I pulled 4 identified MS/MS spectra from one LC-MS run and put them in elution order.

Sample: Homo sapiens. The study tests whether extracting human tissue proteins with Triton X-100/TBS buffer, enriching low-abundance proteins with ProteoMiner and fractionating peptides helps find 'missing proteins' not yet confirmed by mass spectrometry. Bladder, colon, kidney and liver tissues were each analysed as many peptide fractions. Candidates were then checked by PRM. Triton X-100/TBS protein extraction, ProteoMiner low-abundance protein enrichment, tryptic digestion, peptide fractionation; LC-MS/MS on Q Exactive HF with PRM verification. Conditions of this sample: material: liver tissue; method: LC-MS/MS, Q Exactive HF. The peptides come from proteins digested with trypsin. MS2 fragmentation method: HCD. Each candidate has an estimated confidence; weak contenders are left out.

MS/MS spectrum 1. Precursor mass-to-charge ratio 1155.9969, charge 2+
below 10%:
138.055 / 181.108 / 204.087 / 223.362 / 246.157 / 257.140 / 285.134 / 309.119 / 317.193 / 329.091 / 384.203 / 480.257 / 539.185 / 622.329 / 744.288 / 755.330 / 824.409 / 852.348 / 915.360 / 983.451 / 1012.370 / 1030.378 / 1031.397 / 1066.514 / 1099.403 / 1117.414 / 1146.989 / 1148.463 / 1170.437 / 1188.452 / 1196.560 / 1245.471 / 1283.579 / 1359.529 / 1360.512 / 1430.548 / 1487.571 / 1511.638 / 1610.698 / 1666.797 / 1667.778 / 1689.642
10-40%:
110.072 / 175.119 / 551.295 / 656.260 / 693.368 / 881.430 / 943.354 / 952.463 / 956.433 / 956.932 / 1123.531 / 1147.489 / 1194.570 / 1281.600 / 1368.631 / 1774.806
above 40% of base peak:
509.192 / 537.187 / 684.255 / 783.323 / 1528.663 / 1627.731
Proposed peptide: (pyro)-QGC(cam)AHFVC(cam)SSAGNAGMAAAYAAR (0.99)
Modifications: cyclisation to pyroglutamate on the N-terminus, carbamidomethylation on C3 and carbamidomethylation on C8
Elemental formula: C95H143N31O31S3
Theoretical neutral mass: 2309.9728 Da
Organism: Homo sapiens
Annotation:
immonium H: 110.07
y1: 175.12
y2: 246.16
int HF-CO: 257.14
int HF: 285.13
y3: 317.19
b3: 329.09
int HFV: 384.20
y4: 480.26
a5: 509.19
b5: 537.19
y5: 551.30
y6: 622.33
a6: 656.26
b6: 684.26
y7: 693.37
b15(2+): 744.29
a7: 755.33
b7: 783.32
y8: 824.41
y9: 881.43
a8: 915.36
b8: 943.35
y10: 952.46
y19(2+): 956.43
y19(2+)+i: 956.93
b9-H2O: 1012.37
b9: 1030.38
y11: 1066.51
b10-H2O: 1099.40
b10: 1117.41
y12: 1123.53
precursor-H2O(2+): 1146.99
precursor-NH3(2+): 1147.49
b11-H2O: 1170.44
b11: 1188.45
y13: 1194.57
b12: 1245.47
y14: 1281.60
b13: 1359.53
y15: 1368.63
b14: 1430.55
b15: 1487.57
y16-NH3: 1511.64
y16: 1528.66
y17-NH3: 1610.70
y17: 1627.73
b17: 1689.64
y18: 1774.81

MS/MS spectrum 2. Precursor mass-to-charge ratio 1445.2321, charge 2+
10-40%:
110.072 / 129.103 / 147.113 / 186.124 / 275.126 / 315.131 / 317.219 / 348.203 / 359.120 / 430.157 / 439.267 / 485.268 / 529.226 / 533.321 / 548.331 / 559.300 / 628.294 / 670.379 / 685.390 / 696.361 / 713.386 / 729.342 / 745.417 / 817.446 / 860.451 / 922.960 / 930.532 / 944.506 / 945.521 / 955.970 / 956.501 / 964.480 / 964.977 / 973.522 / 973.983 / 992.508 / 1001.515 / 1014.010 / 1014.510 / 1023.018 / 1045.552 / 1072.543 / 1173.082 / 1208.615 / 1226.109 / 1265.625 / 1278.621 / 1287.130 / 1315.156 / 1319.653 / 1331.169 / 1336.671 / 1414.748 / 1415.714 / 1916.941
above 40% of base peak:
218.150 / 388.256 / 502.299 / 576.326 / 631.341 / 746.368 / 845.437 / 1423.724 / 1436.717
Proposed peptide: (carb)-GKPIHHFLGTSTFSQYTVVDENAVAK (0.99)
Modifications: carbamylation on the N-terminus
Elemental formula: C130H197N35O40
Theoretical neutral mass: 2888.4457 Da
Organism: Homo sapiens
Annotation:
immonium H: 110.07
y1-H2O: 129.10
y1: 147.11
y2: 218.15
int HH: 275.13
int ENA: 315.13
y3: 317.22
int PIH: 348.20
int DEN: 359.12
y4: 388.26
int DENA: 430.16
b4: 439.27
y5-NH3: 485.27
y5: 502.30
a5: 548.33
b5-NH3: 559.30
b5: 576.33
y6: 631.34
a6: 685.39
b6-NH3: 696.36
b6: 713.39
y7-NH3: 729.34
int PIHHFL: 745.42
y7: 746.37
y8: 845.44
b7: 860.45
b16(2+): 922.96
y9: 944.51
b17-H2O(2+): 964.48
b17-NH3(2+): 964.98
b18-H2O(2+): 1014.01
b18-NH3(2+): 1014.51
b18(2+): 1023.02
y10: 1045.55
b19(2+): 1072.54
y11: 1208.62
y22(2+): 1226.11
b23-NH3(2+): 1278.62
b23(2+): 1287.13
y12-NH3: 1319.65
y24(2+): 1331.17
y12: 1336.67
precursor-NH3(2+): 1436.72
y18: 1916.94

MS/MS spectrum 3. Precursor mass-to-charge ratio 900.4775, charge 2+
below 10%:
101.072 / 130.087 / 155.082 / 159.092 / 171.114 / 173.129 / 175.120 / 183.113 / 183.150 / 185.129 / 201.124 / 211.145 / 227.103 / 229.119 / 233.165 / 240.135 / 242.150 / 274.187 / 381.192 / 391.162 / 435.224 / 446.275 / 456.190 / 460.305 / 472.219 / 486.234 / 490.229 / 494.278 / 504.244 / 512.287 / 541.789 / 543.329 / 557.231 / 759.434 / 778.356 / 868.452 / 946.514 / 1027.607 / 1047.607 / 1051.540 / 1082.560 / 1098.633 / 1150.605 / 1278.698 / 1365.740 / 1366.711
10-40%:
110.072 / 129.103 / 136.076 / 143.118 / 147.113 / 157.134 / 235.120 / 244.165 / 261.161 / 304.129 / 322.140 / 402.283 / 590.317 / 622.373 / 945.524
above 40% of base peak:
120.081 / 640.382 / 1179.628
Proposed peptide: SSFLSVPHWIEDVRK (0.99)
Modifications: none
Elemental formula: C83H126N22O23
Theoretical neutral mass: 1798.9366 Da
Organism: Homo sapiens
Annotation:
immonium H: 110.07
immonium F: 120.08
y1-H2O: 129.10
y1-NH3: 130.09
y1: 147.11
immonium W: 159.09
b3-H2O: 304.13
b3: 322.14
y3: 402.28
b4: 435.22
b5-H2O: 504.24
y8(2+): 541.79
y9(2+): 590.32
y6: 759.43
int PHWIED: 778.36
y7: 945.52
y9: 1179.63
y10: 1278.70
y11: 1365.74

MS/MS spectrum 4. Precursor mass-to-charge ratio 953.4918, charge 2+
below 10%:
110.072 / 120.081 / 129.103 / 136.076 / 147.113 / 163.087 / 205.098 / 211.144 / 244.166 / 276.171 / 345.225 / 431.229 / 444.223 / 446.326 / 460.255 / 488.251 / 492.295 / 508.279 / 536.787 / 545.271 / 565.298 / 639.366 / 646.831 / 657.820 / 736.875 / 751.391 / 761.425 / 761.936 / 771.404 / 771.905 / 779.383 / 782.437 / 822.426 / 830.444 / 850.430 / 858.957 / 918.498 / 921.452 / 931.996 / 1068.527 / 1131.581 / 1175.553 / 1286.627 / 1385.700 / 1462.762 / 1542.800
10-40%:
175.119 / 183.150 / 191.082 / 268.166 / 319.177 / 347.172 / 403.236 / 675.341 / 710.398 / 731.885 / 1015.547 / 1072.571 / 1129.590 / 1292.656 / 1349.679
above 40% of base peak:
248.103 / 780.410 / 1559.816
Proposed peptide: (carb)-FGVPLGYGGPHAAFFAVR (0.99)
Modifications: carbamylation on the N-terminus
Elemental formula: C92H128N24O21
Theoretical neutral mass: 1904.9686 Da
Organism: Homo sapiens
Annotation:
immonium H: 110.07
immonium F: 120.08
immonium Y: 136.08
a1: 163.09
y1: 175.12
int PL-CO: 183.15
b1: 191.08
int PL: 211.14
b2: 248.10
int PLG: 268.17
a3: 319.18
y3: 345.23
b3: 347.17
int PLGY: 431.23
b4: 444.22
int PLGYG: 488.25
y4: 492.30
y9(2+): 508.28
y10(2+): 536.79
int PLGYGG: 545.27
y11(2+): 565.30
y5: 639.37
y12(2+): 646.83
y13(2+): 675.34
y6: 710.40
y14(2+): 731.89
y15-NH3(2+): 771.91
y15(2+): 780.41
y8: 918.50
y9: 1015.55
y10: 1072.57
y11: 1129.59
y12: 1292.66
y13: 1349.68
y14: 1462.76
y15-NH3: 1542.80
y15: 1559.82